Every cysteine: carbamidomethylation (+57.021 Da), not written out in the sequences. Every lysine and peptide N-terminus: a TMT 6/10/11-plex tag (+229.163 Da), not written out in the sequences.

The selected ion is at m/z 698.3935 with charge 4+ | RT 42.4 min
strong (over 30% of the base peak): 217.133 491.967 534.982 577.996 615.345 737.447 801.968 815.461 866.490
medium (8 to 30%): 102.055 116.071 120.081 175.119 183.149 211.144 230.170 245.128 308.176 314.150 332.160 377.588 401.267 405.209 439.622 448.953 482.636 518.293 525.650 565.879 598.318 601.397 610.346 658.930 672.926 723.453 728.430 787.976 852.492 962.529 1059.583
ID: KKGEAE[+14.0157]EEEPFSLPLTER - probable, 85%
Modified residues: methylation on E6; Precursor mass error: +1.1 ppm; Explained intensity: 89%; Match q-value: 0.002; Source protein: Titin (Ttn, A2ASS6); Position in protein: 16525-16542; Organism: Mus musculus
Assigned peaks: y1 (175.12); y3 (405.21); y4 (518.29); y5 (615.35); y5²⁺ (308.18); y6 (728.43); y7 (815.46); y8 (962.53); y9 (1059.58); b4²⁺ (565.88); b4³⁺ (377.59); b5²⁺ (601.40); b5³⁺ (401.27); b6²⁺ (672.93); b6³⁺ (448.95); b7²⁺ (737.45); b7³⁺ (491.97); b8²⁺ (801.97); b8³⁺ (534.98); b9²⁺ (866.49); b9³⁺ (578.00); b10³⁺ (610.35); y5-NH3 (598.32); int LP-CO (183.15); int LP (211.14); int PF-CO (217.13); int PF (245.13); int PFS-H2O (314.15); int PFS (332.16); Imm-E (102.06); Imm-F (120.08); intact tag (230.17)

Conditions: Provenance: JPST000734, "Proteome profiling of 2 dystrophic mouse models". Taxonomy: Mus musculus. The sample: strain: C57BL/6 background; material: tibialis anterior muscle; health: mixed: healthy and Duchenne muscular dystrophy models; multiplexed genotypes: wild type, mdx, mdx52 (3 mice each); fraction: IEF fraction 68. The digest was prepared with trypsin. Run on Q Exactive, fragmented with HCD.